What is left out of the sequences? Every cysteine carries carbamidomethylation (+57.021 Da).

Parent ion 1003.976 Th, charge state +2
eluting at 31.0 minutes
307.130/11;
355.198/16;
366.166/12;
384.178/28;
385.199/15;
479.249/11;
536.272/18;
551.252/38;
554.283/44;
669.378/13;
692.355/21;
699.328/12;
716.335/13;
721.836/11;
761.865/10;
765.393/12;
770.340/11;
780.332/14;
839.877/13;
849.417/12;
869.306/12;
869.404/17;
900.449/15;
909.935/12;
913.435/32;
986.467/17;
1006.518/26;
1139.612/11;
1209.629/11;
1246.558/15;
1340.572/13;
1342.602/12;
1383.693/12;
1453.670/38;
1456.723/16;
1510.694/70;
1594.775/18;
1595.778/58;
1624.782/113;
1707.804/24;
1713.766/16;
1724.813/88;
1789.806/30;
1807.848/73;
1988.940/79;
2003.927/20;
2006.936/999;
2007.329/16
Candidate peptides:
1. YTASQSCADDKLLGITTY | high
Chemical formula: C86H135N21O32S | Calculated monoisotopic mass: 2005.9303 Da | Share of listed intensity explained: 69% | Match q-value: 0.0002 | Cleavage: one end was not made by the enzyme | Stretches of unproven order: Y1-Q5, S6-C7, A8-L12
Peak annotations: 366.166: y3-H2O | 384.178: y3 | 479.249: y4-H2O | 536.272: y5-H2O | 551.252: b5 | 554.283: y5 | 913.435: b17++ | 1209.629: y11 | 1340.572: b12 | 1453.670: b13 | 1456.723: y13 | 1510.694: b14 | 1707.804: b16-NH3 | 1724.813: b16 | 1807.848: b17-H2O | 2006.936: precursor

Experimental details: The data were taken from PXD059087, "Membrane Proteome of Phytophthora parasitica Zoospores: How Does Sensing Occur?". Sample: Phytophthora nicotianae. Sample conditions: material: zoospore cell body membrane fraction; time: zoospore stage; medium: V8 liquid medium, then 2% water agar for 7 days, zoospores released in water; extract: membrane-enriched (Mem-PER), SDS-PAGE gel band in-gel tryptic digest. Enzyme used for proteolysis: trypsin. The measurements were made on timsTOF Pro.